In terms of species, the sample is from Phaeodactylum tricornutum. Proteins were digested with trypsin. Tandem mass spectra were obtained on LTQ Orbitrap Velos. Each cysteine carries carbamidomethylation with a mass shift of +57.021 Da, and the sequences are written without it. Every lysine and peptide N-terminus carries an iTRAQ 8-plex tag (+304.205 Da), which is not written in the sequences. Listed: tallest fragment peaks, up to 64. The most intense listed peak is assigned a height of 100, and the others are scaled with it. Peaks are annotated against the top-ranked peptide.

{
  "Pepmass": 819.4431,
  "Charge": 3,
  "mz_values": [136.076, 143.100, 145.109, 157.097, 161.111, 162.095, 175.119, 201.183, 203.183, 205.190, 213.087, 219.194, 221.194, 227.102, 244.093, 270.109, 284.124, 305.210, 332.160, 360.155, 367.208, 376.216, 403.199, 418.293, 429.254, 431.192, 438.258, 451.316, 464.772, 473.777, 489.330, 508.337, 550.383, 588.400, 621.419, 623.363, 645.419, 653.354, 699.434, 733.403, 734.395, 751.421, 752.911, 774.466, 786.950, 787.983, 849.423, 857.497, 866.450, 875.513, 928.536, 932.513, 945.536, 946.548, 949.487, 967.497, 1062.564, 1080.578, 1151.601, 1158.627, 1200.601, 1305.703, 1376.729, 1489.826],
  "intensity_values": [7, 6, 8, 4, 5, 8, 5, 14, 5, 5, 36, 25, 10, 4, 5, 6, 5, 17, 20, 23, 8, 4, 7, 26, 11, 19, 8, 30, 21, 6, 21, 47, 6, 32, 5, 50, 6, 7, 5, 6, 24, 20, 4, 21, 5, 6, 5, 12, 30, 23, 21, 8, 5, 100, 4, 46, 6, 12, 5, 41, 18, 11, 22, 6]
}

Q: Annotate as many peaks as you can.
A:
y1 +K: 451.316
y2 +G: 508.337
y3 +N(+0.98): 623.363
y4 +Q: 751.421
y4++: 376.216
y5 +D: 866.450
y6 +T: 967.497
y7 +L: 1080.578
b1 +L: 418.293
b2 +A: 489.330
b3 +V: 588.400
b4 +G: 645.419
b5 +E: 774.466
b6 +T: 875.513
b7 +A: 946.548
b9 +PD: 1158.627
b10 +F: 1305.703
b11 +A: 1376.729
b12 +L: 1489.826
y4-NH3: 734.395
y5-NH3: 849.423
y6-H2O: 949.487
y7-H2O: 1062.564
b6-H2O: 857.497
b7-H2O: 928.536
int(VG): 157.097
int(PD): 213.087
int(DQ): 244.093
int(APD): 284.124
int(PDF): 360.155
int(APDF): 431.192
cleaved tag: 305.210

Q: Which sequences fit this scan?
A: LAVGETAPDFALTDQN(+0.98)GK
ID confidence: very high
Not ruled out: -

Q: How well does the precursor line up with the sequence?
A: Error +0.8 ppm vs. calculated m/z 819.4425.

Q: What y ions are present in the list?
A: y1, y2, y3, y4, y5, y6 and y7.